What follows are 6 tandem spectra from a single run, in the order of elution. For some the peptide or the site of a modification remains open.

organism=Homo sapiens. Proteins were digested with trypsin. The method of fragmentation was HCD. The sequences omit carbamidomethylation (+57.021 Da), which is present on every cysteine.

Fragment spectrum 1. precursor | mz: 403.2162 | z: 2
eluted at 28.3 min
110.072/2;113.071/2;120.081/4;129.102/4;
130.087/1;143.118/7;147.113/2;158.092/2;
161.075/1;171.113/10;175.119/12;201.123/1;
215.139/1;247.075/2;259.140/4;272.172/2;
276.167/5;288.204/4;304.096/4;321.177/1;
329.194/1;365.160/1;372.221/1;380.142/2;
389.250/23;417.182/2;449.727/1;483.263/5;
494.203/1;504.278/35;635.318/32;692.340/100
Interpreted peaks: 143.118 (a2), 158.092 (y1-NH3), 171.113 (b2), 175.119 (y1), 215.139 (internal-LT), 247.075 (internal-MD), 259.140 (y2-NH3), 276.167 (y2), 304.096 (internal-GMD), 372.221 (y3-NH3), 389.250 (y3), 417.182 (b4), 504.278 (y4), 635.318 (y5), 692.340 (y6)
Likeliest peptide: LGMDLTR
Posterior probability: 99%
Protein's organism: Homo sapiens
Residues the ladder does not order: none

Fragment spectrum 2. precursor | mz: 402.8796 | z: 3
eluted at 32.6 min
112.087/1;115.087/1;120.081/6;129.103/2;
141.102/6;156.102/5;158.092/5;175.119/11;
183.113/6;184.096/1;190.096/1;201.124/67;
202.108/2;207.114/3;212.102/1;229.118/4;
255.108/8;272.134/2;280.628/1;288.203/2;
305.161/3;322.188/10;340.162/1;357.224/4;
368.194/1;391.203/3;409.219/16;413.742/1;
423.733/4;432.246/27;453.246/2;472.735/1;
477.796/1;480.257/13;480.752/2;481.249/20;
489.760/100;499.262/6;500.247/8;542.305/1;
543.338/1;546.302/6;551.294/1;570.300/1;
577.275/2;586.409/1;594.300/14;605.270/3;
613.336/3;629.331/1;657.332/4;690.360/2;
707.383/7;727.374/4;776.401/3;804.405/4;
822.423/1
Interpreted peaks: 112.087 (immonium R-NH3), 120.081 (immonium F), 158.092 (y1-NH3), 175.119 (y1), 201.124 (a2), 229.118 (b2), 272.134 (internal-DR), 305.161 (y2-NH3), 322.188 (y2), 409.219 (y3), 423.733 (y7-NH3 2+), 432.246 (y7 2+), 480.257 (y4), 480.752 (y8-H2O 2+), 481.249 (y8-NH3 2+), 489.760 (y8 2+), 499.262 (internal-DRIN), 500.247 (b4), 546.302 (y9 2+), 577.275 (y5-NH3), 594.300 (y5), 613.336 (b5), 690.360 (y6-NH3), 707.383 (y6), 727.374 (b6)
Likeliest peptide: DLDRINASFR
Posterior probability: 99%
Protein's organism: Homo sapiens
Residues the ladder does not order: none

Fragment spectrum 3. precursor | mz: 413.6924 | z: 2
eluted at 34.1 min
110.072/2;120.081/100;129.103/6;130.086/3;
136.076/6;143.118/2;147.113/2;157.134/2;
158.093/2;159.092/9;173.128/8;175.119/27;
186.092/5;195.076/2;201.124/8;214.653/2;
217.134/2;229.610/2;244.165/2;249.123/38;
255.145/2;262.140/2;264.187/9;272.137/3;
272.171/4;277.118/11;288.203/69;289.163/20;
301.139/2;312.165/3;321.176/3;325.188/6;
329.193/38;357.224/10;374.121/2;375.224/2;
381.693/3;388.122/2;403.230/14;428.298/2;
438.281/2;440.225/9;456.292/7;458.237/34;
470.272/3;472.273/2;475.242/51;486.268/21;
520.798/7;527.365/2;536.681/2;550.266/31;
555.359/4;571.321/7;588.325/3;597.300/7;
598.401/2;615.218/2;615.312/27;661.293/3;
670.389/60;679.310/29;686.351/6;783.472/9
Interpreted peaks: 120.081 (immonium F), 158.093 (y1-NH3), 175.119 (y1), 249.123 (a2), 277.118 (b2), 288.203 (y2), 381.693 (parent-CH4SO 2+), 403.230 (y3), 486.268 (y4-CH4SO), 550.266 (y4), 615.312 (y5-CH4SO), 661.293 (y5-H2O), 679.310 (y5)
Likeliest peptide: FEM(+15.99)DLR
Posterior probability: 99%
Protein's organism: Homo sapiens
Residues the ladder does not order: none

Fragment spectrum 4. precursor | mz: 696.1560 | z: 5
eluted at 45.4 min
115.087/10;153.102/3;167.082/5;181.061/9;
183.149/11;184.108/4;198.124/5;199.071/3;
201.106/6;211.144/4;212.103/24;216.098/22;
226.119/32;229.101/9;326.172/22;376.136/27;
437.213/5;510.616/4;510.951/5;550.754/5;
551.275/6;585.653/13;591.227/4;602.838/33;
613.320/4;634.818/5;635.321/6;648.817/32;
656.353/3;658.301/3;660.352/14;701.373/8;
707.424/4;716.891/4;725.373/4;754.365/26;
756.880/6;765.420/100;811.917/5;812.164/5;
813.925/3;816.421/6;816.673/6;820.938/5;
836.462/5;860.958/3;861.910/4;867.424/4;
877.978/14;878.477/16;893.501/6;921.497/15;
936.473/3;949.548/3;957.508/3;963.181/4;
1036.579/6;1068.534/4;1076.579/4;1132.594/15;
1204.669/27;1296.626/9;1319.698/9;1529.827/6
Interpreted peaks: 183.149 (internal-PI-CO), 184.108 (internal-PN-CO), 198.124 (internal-QP-CO), 199.071 (b2-NH3), 201.106 (internal-PM-CO), 211.144 (internal-PI), 212.103 (internal-PN), 216.098 (b2), 226.119 (internal-QP), 229.101 (internal-PM), 326.172 (internal-PID), 376.136 (internal-PMM(+15.99)), 437.213 (internal-PNPQ), 510.616 (y13 3+), 510.951 (y13 3+ isotope), 585.653 (y15 3+), 591.227 (b5), 602.838 (y10 2+), 658.301 (b12 2+), 660.352 (y11 2+), 707.424 (y5), 716.891 (y12 2+), 765.420 (y13 2+), 820.938 (y14-NH3 2+), 836.462 (y6), 861.910 (b16 2+), 877.978 (y15 2+), 878.477 (y15 2+ isotope), 949.548 (y7), 1036.579 (y8), 1204.669 (y10), 1319.698 (y11), 1529.827 (y13)
Likeliest peptide: SQPMM(+15.99)PVSRPMGPVPNPQPIDPASLEEFKRK
Posterior probability: 45%
Other candidates: SQPM(+15.99)MPVSRPMGPVPNPQPIDPASLEEFKRK (confidence 40%)
Protein's organism: Homo sapiens

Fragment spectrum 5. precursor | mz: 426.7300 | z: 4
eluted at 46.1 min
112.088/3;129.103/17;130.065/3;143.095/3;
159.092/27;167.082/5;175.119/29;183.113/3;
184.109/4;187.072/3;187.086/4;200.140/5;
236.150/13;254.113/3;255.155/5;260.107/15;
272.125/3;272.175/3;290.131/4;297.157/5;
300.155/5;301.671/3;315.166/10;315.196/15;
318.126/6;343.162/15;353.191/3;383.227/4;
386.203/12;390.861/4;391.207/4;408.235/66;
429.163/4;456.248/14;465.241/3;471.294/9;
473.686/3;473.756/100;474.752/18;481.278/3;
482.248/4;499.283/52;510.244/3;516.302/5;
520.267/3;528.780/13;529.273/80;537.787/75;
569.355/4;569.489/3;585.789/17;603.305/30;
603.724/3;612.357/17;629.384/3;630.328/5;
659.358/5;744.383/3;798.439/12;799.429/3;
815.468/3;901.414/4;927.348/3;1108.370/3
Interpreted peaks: 112.088 (immonium R-NH3), 159.092 (immonium W), 175.119 (y1), 183.113 (b2-NH3), 187.072 (internal-DA), 200.140 (b2), 260.107 (internal-MQ), 290.131 (internal-MW-CO), 297.157 (b3-H2O), 300.155 (internal-DAI), 315.166 (b3), 315.196 (y5 2+), 318.126 (internal-MW), 386.203 (b4), 408.235 (y6 2+), 465.241 (y7-NH3 2+), 471.294 (a5), 473.756 (y7 2+), 481.278 (b5-H2O), 499.283 (b5), 516.302 (y4), 529.273 (y8-NH3 2+), 537.787 (y8 2+), 585.789 (b10-H2O 2+), 603.305 (y9 2+), 612.357 (y5-NH3), 629.384 (y5), 630.328 (b6), 798.439 (y6-NH3), 815.468 (y6)
Likeliest peptide: AKDAIMQMWLNARR
Posterior probability: 90%
Protein's organism: Homo sapiens
Residues the ladder does not order: A1-K2, N11-R13

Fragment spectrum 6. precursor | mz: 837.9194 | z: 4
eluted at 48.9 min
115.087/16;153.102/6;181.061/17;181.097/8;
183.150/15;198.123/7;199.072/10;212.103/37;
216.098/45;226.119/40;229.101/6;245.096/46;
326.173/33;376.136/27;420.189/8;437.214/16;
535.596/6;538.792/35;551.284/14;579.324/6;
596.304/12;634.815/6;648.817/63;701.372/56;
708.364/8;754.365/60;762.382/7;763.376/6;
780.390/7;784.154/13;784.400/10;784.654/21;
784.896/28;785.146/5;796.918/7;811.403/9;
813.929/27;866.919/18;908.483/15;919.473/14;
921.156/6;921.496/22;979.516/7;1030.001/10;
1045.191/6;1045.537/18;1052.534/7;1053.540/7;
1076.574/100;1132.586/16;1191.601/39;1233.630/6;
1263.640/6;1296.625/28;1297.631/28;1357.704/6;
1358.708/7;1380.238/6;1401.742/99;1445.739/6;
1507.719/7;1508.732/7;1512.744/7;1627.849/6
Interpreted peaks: 199.072 (b2-NH3), 216.098 (b2), 326.173 (internal-PID), 437.214 (internal-PNPQ), 538.792 (y9 2+), 551.284 (internal-PQPID), 579.324 (y4), 596.304 (y10 2+), 701.372 (y12 2+), 708.364 (y5), 813.929 (y14 2+), 908.483 (y7), 919.473 (y16 2+), 979.516 (y8), 1045.191 (y28 3+), 1076.574 (y9), 1191.601 (y10), 1401.742 (y12)
Likeliest peptide: SQPMMPVSRPM(+15.99)GPVPNPQPIDPASLEEFKR
Posterior probability: 30%
Other candidates: SQPMM(+15.99)PVSRPMGPVPNPQPIDPASLEEFKR (confidence 30%); SQPM(+15.99)MPVSRPMGPVPNPQPIDPASLEEFKR (confidence 25%)
Protein's organism: Homo sapiens